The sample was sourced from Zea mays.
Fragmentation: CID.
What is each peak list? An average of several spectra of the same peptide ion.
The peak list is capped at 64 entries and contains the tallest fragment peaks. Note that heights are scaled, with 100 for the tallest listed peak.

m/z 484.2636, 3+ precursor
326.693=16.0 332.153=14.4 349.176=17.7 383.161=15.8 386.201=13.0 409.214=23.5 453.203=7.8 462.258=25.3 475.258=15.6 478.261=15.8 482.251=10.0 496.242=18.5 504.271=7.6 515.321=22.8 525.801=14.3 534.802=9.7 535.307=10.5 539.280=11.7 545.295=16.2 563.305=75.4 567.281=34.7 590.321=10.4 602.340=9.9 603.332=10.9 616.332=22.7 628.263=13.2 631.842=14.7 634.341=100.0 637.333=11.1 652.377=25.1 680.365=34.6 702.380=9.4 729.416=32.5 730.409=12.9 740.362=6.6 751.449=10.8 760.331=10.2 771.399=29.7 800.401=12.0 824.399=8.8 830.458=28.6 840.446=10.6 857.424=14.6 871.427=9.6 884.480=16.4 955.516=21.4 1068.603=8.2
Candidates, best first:
- STGHIALHATLSSR 99%
Modified residues: none | Molecular formula: C61H103N21O20 | Cleavages seen: 10 of 13 | Residues the ladder does not order: S1-T2, S12-R14
What each peak is: y3 at 349.18, y4 at 462.26, y5 at 563.31, y6 at 634.34, y7 at 771.40, y7++ at 386.20, y8 at 884.48, y9 at 955.52, y9++ at 478.26, y10 at 1068.60, y10++ at 534.80, y11++ at 603.33, y12++ at 631.84, b4 at 383.16, b5 at 496.24, b6 at 567.28, b7 at 680.37, b8++ at 409.21, y3-NH3 at 332.15, y5-H2O at 545.30, y6-H2O at 616.33, y10-H2O++ at 525.80, a6 at 539.28, y10++ isotope at 535.31